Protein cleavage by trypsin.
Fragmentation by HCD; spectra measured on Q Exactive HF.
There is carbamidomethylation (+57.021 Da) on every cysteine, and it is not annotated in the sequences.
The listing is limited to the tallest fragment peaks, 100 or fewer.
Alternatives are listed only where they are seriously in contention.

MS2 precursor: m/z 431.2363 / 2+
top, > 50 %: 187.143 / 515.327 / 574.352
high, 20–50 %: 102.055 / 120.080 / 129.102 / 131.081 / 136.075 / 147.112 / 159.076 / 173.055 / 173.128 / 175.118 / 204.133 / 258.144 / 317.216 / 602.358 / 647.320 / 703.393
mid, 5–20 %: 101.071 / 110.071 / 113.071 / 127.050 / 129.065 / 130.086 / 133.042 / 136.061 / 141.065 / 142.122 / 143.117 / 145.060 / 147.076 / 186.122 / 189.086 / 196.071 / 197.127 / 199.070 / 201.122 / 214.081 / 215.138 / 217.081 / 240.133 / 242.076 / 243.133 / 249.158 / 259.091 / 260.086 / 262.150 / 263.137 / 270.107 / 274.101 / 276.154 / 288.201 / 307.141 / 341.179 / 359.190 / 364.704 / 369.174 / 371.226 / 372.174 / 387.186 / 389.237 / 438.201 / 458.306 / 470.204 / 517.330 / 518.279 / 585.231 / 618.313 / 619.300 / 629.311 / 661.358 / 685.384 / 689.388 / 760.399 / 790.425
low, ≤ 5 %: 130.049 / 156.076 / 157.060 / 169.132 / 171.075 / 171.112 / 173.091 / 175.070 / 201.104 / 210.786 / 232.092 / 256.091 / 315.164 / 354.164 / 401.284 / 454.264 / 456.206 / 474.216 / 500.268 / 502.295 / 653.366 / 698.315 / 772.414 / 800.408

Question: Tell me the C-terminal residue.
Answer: Residue: lysine (K).

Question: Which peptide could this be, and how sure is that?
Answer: ASEGSLIGK
Chance of being right: 99%

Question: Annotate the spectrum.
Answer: {"147.112": "y1", "204.133": "y2", "317.216": "y3", "517.330": "y5", "574.352": "y6", "703.393": "y7", "790.425": "y8", "159.076": "b2", "129.102": "y1-H2O", "130.086": "y1-NH3", "186.122": "y2-H2O", "685.384": "y7-H2O", "772.414": "y8-H2O", "141.065": "b2-H2O", "270.107": "b3-H2O", "131.081": "a2", "240.133": "internal-GSL-H2O", "256.091": "internal-SEG-H2O", "258.144": "internal-GSL", "274.101": "internal-SEG", "371.226": "internal-GSLI", "387.186": "internal-EGSL", "102.055": "immonium E"}